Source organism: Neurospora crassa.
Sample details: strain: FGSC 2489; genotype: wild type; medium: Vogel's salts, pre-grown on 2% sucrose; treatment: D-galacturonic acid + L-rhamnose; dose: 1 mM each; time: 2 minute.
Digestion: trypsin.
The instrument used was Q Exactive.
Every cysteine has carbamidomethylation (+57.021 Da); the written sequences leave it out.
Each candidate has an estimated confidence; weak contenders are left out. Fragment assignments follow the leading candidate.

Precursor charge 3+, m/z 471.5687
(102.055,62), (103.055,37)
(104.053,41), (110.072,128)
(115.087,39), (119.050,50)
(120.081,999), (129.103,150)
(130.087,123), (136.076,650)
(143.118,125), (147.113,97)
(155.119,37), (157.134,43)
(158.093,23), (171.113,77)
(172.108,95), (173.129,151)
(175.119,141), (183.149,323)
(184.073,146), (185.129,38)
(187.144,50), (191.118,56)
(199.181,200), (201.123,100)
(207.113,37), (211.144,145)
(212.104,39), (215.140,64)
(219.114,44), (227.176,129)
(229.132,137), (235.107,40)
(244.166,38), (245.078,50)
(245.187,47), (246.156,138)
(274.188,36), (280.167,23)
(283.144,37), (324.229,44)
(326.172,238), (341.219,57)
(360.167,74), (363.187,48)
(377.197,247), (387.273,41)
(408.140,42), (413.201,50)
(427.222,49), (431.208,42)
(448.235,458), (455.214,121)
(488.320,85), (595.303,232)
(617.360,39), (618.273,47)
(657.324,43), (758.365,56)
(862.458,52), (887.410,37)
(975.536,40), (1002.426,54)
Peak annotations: 120.08: immonium F; 136.08: immonium Y; 448.24: y4; 183.15: internal-PL-CO; 377.20: y3; 326.17: internal-PLD; 595.30: y5; 173.13: a2; 211.14: internal-PL; 246.16: y2; 229.13: y2-NH3; 455.21: internal-PLDE; 201.12: b2; 172.11: y1-NH3; 360.17: y3-NH3; 102.06: immonium E; 758.37: y6; 191.12: internal-FA-CO; 1002.43: y8; 413.20: internal-SPLD; 245.08: internal-DE; 618.27: internal-PLDEY; 219.11: internal-FA; 408.14: internal-DEY; 431.21: y4-NH3; 104.05: immonium M; 887.41: y7; 280.17: b3-H2O
Putative IDs:
  LSPLDEYFAMGR[Methyl] (prob. 60%)